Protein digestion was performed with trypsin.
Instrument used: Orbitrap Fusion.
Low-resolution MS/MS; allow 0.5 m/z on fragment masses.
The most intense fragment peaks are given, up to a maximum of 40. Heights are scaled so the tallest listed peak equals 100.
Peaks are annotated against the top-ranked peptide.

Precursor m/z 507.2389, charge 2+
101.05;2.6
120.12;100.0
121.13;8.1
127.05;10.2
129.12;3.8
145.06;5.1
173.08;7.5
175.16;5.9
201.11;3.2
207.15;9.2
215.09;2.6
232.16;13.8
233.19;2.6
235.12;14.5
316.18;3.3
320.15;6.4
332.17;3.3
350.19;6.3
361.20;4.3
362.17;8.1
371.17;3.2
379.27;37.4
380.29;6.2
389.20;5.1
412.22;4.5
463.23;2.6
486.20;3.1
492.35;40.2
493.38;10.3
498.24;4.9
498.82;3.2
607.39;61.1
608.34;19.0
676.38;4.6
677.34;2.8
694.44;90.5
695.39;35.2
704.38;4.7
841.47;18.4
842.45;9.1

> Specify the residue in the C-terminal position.
Arginine (R).

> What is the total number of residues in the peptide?
Residues: 9.

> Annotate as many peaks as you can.
175.16: y1 +R
232.16: y2 +G
379.27: y3 +F
492.35: y4 +I
607.39: y5 +D
694.44: y6 +S
841.47: y7 +F
173.08: b2 +GD
320.15: b3 +F
215.09: y2-NH3
361.20: y3-H2O
362.17: y3-NH3
676.38: y6-H2O
389.20: b4-H2O
145.06: a2
498.24: parent-H2O²⁺
120.12: imm F
380.29: y3 iso1
493.38: y4 iso1
608.34: y5 iso1
695.39: y6 iso1
842.45: y7 iso1

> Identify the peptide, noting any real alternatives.
GDFSDIFGR
Probability: 99%
Other possibilities: none found

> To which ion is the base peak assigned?
The ion imm F accounts for m/z 120.12: the immonium ion of phenylalanine.

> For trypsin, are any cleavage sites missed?
Zero missed sites.